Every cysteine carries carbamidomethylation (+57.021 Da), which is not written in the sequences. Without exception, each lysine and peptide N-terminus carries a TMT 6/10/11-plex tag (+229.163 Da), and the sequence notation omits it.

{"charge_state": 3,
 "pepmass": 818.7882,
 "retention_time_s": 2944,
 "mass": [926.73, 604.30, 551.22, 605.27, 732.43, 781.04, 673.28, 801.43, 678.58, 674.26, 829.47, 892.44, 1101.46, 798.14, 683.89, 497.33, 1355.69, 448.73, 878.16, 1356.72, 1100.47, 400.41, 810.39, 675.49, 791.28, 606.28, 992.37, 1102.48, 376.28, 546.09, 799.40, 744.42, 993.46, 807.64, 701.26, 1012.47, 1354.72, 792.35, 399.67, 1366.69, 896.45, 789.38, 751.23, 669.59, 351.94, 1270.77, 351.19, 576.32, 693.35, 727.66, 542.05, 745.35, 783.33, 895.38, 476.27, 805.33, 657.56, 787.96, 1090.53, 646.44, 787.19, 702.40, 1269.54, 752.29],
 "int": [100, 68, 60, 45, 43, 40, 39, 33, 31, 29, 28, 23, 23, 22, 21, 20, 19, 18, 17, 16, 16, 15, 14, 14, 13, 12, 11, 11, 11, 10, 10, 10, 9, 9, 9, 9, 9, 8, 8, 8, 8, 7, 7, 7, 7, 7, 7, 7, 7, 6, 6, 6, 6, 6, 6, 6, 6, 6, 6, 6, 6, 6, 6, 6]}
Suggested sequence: VFQPPPPPPPAPSGDAPAEK - very strong, 98%
Modified residues: only the fixed ones
Monoisotopic mass: 2453.3360 Da
Bonds covered: 9 of 19
From protein: Neurabin-2 (PPP1R9B, Q96SB3)
Taxon: Homo sapiens
Neutral mass: 2453.343 Da
Order not fixed by the main ion series: V1-F2, P8-A11, P12-D15, P17-E19
Labelled peaks: [(604.30, "b3"), (551.22, "y9++"), (673.28, "y4"), (798.14, "b5 or b14++"), (1100.47, "y9"), (992.37, "b7"), (376.28, "y1"), (744.42, "y5"), (701.26, "b4"), (1354.72, "b11"), (789.38, "b14-H2O++"), (895.38, "b6"), (476.27, "b2")]

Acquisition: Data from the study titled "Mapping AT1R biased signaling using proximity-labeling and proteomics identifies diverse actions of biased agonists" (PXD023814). Biological source: Homo sapiens. Sample details: material: cells (streptavidin-enriched proximity-labeled proteins); genotype: doxycycline-inducible AT1R-APEX overexpression; extract: biotin-streptavidin enrichment; method: TMT multiplexed labeling, Orbitrap. Protein cleavage by trypsin. The technique used to fragment the peptides was CID. MS2 resolution: low (0.5 m/z tolerance).